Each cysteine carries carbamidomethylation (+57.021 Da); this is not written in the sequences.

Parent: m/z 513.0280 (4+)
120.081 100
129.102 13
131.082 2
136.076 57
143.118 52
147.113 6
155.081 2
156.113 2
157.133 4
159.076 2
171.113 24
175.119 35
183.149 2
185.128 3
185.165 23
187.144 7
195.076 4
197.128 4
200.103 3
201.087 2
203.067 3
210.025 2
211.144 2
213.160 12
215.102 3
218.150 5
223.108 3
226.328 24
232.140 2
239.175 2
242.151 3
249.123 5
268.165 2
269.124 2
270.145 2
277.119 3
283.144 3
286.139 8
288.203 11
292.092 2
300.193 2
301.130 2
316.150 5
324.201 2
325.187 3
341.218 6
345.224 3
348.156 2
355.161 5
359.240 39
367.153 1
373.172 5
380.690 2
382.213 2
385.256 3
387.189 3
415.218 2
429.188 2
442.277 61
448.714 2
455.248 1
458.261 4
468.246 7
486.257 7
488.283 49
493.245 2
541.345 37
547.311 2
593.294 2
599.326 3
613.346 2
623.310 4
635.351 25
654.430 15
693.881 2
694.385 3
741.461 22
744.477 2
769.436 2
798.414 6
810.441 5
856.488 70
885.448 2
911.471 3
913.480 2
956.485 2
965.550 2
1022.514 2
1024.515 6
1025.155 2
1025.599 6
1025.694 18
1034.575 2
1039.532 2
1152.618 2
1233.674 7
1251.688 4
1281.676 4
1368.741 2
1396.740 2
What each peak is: {"175.119": "y(1) +R", "288.203": "y(2) +L", "359.240": "y(3) +A", "488.283": "y(4) +E", "635.351": "y(5) +F", "798.414": "y(6) +Y", "885.448": "y(7) +S", "956.485": "y(8) +A", "213.160": "b(2) +VL", "341.218": "b(3) +Q", "769.436": "b(6) +YHK", "965.550": "b(8) +PV", "547.311": "b(9)++ +Q", "1251.688": "b(11) +AS", "1233.674": "b(11)-H2O", "1396.740": "b(12)-H2O", "185.165": "a(2)", "131.082": "AS-CO internal", "157.133": "AL-CO internal", "159.076": "AS internal", "185.128": "AL internal", "197.128": "PV internal", "200.103": "QA internal", "201.087": "EA internal", "242.151": "LQ internal", "249.123": "FE-CO internal", "277.119": "FE internal", "301.130": "YH internal", "325.187": "PVQ internal", "348.156": "FEA internal", "429.188": "QYH internal", "120.081": "immonium F", "136.076": "immonium Y"}
Peptide candidates: {"VLQYHKPVQASYFEALR": 0.99}
Formula: C96H145N25O25
Monoisotopic mass: 2048.0843 Da
Error: -0.7 ppm
Cleavages seen: 12 of 16
Protein: Diphosphoinositol polyphosphate phosphohydrolase 1 (Nudt3, Q566C7)
Protein positions: 128-144
Protein's organism: Rattus norvegicus
Residues the ladder does not order: V1-L2, Y4-K6, P7-V8
Apparently also in the isolation window: AVDSLVPIGR (2+, m/z 513.80): b(2) 171.113, y(2) 232.140, b(3) 286.139, y(3) 345.224, b(4) 373.172, y(4) 442.277, b(5) 486.257, y(5) 541.345, y(6) 654.430, y(7) 741.461, y(8) 856.488

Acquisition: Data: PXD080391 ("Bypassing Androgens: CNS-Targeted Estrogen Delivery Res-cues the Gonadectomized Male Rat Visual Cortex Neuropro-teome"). Species of origin: Rattus norvegicus. For digestion, trypsin was used. Instrument of acquisition: Orbitrap Exploris 480.